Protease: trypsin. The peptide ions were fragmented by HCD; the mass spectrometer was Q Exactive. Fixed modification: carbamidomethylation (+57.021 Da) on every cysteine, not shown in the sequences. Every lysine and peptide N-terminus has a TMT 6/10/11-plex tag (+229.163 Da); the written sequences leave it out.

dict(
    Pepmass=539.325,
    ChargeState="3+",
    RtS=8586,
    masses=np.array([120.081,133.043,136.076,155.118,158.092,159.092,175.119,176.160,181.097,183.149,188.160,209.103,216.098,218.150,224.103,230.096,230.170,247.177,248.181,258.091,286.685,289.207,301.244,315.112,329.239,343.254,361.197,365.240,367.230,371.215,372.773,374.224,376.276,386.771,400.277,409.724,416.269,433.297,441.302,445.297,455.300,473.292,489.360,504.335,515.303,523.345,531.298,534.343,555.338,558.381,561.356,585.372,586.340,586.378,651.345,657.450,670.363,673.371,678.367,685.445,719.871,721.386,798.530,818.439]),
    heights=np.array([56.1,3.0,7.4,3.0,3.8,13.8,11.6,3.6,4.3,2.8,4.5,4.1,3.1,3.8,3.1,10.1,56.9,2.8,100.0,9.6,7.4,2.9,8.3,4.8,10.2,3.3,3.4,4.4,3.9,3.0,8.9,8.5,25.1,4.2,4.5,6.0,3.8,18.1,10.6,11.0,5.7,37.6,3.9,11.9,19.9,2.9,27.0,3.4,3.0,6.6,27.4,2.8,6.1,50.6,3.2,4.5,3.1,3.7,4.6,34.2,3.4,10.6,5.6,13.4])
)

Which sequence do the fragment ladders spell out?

At charge 3+, a precursor m/z of 539.325 gives a neutral mass of 1614.953 Da.

The y series is read from the C-terminus and starts from water plus a proton (19.018):
y1 376.276: +357.258 = K(+229.16)
y2 433.297: +57.021 = G
y3 504.335: +71.038 = A
y4 561.356: +57.021 = G
y5 721.386: +160.030 = C(+57.02)
y6 818.439: +97.053 = P
Interval from the last y ion to the full peptide (MH+): 797.52 = a gap (residues unknown)

The b-ion series, read from the N-terminus, with a start of 1.007 (one proton):
b2 374.224: +373.217 = perhaps G + S, after taking off the terminal +229.16 (order unknown)
b3 473.292: +99.068 = V
b4 586.378: +113.086 = L/I
b5 685.445: +99.067 = V
b6 798.530: +113.085 = L/I

So far the sequence reads <gap 373.217>VLVLPCGAGK, with masses in place of the unread parts. Each L may be isoleucine.

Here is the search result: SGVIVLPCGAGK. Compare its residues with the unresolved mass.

373.217 = (+229.16)-SG (calculated 373.216)
Whole peptide: calculated 1614.953 Da, measured 1614.953.

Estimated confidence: 0.99
Assignments: intact tag (230.17), b4 (586.38), b3 (473.29), b5 (685.45), y4 (561.36), y1 (376.28), y2 (433.30), y6 (818.44), y3 (504.34), a3 (445.30), y5 (721.39), b2 (374.22), a4 (558.38), y6^2 (409.72), b6 (798.53), internal PCG (315.11), a5 (657.45), y2-NH3 (416.27), y5^2 (361.20), immonium C(cam) (133.04), a1 (289.21)